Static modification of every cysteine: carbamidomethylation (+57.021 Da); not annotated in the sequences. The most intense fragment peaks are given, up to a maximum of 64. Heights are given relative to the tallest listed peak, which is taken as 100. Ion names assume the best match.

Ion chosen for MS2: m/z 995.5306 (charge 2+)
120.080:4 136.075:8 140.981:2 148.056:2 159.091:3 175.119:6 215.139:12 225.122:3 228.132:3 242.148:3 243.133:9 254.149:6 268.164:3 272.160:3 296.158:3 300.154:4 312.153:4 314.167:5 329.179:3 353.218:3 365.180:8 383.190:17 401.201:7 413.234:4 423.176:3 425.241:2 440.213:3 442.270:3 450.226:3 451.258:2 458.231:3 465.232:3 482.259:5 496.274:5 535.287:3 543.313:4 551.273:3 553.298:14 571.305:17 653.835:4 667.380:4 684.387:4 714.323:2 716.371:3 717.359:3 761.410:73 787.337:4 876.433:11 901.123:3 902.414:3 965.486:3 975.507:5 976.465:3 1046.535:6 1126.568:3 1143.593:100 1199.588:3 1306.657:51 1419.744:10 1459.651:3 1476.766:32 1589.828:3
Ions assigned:
imm Y 136.075
y1 175.119
a2 215.139
b2-H2O 225.122
b2 243.133
IAS-H2O internal 254.149
PAV internal 268.164
IAS internal 272.160
b3-H2O 296.158
VDP internal 312.153
b3 314.167
ASLG internal 329.179
b4-H2O 383.190
b4 401.201
y4 450.226
b5-H2O 496.274
a6 543.313
y5 551.273
b6-H2O 553.298
b6 571.305
y12++ 653.835
b7 684.387
y7 761.410
y8 876.433
y9 975.507
y10 1046.535
y11-NH3 1126.568
y11 1143.593
y12 1306.657
y13 1419.744
y14 1476.766
y15 1589.828
Candidate: EIASLGIYPAVDPLTSTSR
Match confidence: confident, 99%
Mods: none
Molecular formula: C88H144N22O30
Precursor mass error: +2.4 ppm
Explained intensity: 82%
Backbone bonds with an ion: 14 of 18
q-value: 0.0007
Neutral mass: 1989.047 Da

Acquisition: Recorded for this sample: material: tomb wall material. The protease here was trypsin. The peptides were measured on Orbitrap Exploris 480.